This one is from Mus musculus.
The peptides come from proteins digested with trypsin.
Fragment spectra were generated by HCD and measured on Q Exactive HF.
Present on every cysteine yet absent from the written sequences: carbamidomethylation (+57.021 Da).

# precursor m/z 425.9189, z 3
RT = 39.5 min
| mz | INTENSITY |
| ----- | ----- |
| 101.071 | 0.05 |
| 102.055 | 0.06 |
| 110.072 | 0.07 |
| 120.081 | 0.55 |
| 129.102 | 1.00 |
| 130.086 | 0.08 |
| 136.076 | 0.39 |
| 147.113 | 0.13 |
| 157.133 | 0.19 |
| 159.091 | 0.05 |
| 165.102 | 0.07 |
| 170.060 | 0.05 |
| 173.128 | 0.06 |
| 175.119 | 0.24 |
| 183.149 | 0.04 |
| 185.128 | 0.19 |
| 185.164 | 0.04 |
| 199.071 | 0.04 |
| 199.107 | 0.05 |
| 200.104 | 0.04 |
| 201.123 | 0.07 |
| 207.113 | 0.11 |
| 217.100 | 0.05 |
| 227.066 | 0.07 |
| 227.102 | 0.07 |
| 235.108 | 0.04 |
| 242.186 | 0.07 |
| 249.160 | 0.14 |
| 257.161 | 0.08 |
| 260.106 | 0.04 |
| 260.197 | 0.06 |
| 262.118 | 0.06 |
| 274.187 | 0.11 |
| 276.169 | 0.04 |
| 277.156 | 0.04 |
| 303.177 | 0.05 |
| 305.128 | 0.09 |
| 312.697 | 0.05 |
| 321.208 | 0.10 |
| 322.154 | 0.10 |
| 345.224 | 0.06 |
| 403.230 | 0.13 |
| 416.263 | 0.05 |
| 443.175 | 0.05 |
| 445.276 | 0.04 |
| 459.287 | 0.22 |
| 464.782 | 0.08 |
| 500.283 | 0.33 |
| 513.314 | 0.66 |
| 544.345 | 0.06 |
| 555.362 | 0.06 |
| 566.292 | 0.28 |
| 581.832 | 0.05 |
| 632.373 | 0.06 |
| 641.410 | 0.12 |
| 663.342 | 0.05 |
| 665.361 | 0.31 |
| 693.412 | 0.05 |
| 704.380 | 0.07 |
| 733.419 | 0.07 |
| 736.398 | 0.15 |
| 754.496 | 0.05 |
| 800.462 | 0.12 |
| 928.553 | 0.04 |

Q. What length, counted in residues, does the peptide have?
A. Length: 11 residues.

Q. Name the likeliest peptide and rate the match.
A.
#1 ISFKNNIAQLK [almost certain]

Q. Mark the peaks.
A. 147.113 -> y1, 260.197 -> y2, 459.287 -> y4, 800.462 -> y7, 928.553 -> y8, 464.782 -> y8²⁺, 581.832 -> y10²⁺, 201.123 -> b2, 129.102 -> y1-H2O, 130.086 -> y1-NH3, 242.186 -> y2-H2O, 173.128 -> a2, 101.071 -> imm. Q, 120.081 -> imm. F
Probably co-isolated: LAVYIDR, 2+, precursor 425.24. Ions: 175.119 -> y1, 185.128 -> b2, 403.230 -> y3, 566.292 -> y4, 665.361 -> y5, 736.398 -> y6